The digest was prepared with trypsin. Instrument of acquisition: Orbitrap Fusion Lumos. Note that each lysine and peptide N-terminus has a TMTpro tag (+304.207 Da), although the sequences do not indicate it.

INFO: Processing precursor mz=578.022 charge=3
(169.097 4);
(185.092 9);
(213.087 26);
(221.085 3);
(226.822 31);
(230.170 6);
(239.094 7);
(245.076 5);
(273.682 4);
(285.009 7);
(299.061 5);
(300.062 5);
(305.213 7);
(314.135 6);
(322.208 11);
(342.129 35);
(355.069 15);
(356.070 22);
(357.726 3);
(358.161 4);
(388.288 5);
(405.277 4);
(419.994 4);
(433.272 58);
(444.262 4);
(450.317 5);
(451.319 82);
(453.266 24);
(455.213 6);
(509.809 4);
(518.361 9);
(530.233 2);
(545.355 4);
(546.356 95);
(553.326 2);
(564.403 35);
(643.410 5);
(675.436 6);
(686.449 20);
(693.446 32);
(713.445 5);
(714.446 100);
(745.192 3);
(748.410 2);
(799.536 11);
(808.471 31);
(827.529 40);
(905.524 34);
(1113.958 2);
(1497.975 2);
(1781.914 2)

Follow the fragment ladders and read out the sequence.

The precursor, m/z 578.022 with charge state 3+, has neutral mass 1731.044 Da.

We read the y series from the C-terminus, starting from water plus a proton (19.018):
y1 451.319: +432.301 = K(+304.21)
y2 564.403: +113.084 = L/I
y3 693.446: +129.043 = E
y4 808.471: +115.025 = D
y5 905.524: +97.053 = P
Gap from the last y ion to MH+: 826.53 = residues not identified by this step

The b-ion series, read from the N-terminus, with a start of 1.007 (one proton):
b1 433.272: +432.265 = Q with the terminal +304.21
b2 546.356: +113.084 = L/I
b3 643.410: +97.054 = P
b4 714.446: +71.036 = A
b5 827.529: +113.083 = L/I

The peptide QLPALPDELK is the match, with a theoretical mass of 1731.043 Da. The steps do not tell L from I, so the letters chosen there are not shown by the ladders.

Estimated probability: 0.99
Identified fragments:
169.097,int PA
185.092,int PD-CO
213.087,int PD
245.076,int DE
305.213,cleaved tag
342.129,int PDE
358.161,int DEL
405.277,a1
433.272,b1
444.262,y5-H2O(2+)
451.319,y1
453.266,y5(2+)
455.213,int LPDE
509.809,y6(2+)
518.361,a2
546.356,b2
564.403,y2
643.410,b3
675.436,y3-H2O
686.449,a4
693.446,y3
714.446,b4
799.536,a5
808.471,y4
827.529,b5
905.524,y5